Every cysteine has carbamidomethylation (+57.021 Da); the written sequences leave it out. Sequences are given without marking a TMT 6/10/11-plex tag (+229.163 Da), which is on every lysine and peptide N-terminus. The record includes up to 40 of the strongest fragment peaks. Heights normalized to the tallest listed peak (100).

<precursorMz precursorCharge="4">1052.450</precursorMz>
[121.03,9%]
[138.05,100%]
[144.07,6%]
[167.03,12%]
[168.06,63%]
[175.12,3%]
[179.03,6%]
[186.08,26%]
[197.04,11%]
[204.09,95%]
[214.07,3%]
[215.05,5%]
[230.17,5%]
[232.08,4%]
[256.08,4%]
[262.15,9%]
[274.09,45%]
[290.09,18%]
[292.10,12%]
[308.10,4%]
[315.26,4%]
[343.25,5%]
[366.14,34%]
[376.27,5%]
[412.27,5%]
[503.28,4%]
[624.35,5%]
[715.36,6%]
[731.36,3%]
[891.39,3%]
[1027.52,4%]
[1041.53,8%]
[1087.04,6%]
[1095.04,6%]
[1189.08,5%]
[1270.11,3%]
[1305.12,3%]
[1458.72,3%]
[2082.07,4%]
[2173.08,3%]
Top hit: unidentified

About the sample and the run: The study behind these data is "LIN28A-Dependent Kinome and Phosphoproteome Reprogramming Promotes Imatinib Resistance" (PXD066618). Sample source (organism): Homo sapiens. The sample: material: cells; medium: IMDM with GlutaMAX and 10% fetal bovine serum; extract: pSer/pThr phosphopeptides (Ti4+-IMAC). The proteins underwent trypsin digestion. Instrument = Q Exactive Plus; fragmentation = HCD.